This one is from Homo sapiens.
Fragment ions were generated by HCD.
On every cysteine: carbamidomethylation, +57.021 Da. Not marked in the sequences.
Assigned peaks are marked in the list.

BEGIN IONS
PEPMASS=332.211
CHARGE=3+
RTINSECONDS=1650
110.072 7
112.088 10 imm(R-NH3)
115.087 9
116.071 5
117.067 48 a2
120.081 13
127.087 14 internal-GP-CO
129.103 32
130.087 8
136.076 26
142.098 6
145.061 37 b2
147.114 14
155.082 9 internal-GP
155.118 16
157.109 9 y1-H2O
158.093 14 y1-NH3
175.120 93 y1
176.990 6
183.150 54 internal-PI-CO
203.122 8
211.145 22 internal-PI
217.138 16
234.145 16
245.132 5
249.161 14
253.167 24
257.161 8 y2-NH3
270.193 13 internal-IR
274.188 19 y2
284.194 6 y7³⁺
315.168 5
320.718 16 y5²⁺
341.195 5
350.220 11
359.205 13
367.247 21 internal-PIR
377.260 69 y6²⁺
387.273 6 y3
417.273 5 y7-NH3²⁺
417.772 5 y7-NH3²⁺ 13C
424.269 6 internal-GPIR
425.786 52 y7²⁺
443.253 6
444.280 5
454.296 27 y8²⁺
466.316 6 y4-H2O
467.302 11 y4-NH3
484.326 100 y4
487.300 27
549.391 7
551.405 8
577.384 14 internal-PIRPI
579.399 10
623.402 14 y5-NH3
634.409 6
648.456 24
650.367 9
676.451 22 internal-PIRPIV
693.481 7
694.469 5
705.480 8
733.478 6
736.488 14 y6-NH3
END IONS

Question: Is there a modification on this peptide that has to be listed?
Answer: No reportable modification.

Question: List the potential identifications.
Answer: SGPIRPIVR (firm, 99%)